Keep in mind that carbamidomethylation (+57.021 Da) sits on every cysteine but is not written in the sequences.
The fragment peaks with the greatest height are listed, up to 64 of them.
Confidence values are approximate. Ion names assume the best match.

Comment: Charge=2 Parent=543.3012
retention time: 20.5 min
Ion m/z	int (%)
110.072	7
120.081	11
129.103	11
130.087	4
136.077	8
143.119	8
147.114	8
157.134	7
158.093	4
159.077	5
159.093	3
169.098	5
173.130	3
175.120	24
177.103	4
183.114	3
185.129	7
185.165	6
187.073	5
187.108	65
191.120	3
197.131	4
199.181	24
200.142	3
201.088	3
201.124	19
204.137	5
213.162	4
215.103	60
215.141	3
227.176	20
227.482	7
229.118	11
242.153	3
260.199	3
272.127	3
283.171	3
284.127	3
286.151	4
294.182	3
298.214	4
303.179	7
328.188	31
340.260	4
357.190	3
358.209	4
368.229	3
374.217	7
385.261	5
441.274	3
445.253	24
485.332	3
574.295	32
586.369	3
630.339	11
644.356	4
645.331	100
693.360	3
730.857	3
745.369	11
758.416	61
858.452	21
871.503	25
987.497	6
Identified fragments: 157.134 -> int LA-CO; 158.093 -> y1-NH3; 175.120 -> y1; 185.129 -> int LA; 185.165 -> int VL-CO; 187.108 -> a2; 199.181 -> int LL-CO; 201.088 -> int AE; 213.162 -> int VL; 215.103 -> b2; 227.176 -> int LL; 272.127 -> int AEA; 286.151 -> y3-NH3; 298.214 -> int LLA; 303.179 -> y3; 328.188 -> b3; 357.190 -> y4-NH3; 374.217 -> y4; 441.274 -> b4; 445.253 -> y5; 574.295 -> y6; 645.331 -> y7; 758.416 -> y8; 871.503 -> y9
Call: DVLLAEAAGAR
Probability: 0.99
Lower-ranked matches: none in contention
Mods: none
Molecular formula: C46H80N14O16
Theoretical neutral mass: 1084.5877 Da
Precursor error: +0.2 ppm
Cleavages seen: 8 of 10
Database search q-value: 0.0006
Neutral mass: 1084.588 Da
Residues whose order the peaks leave open: D1-V2, G9-A10

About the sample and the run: Protein digestion was performed with trypsin. Measured on Q Exactive HF (HCD).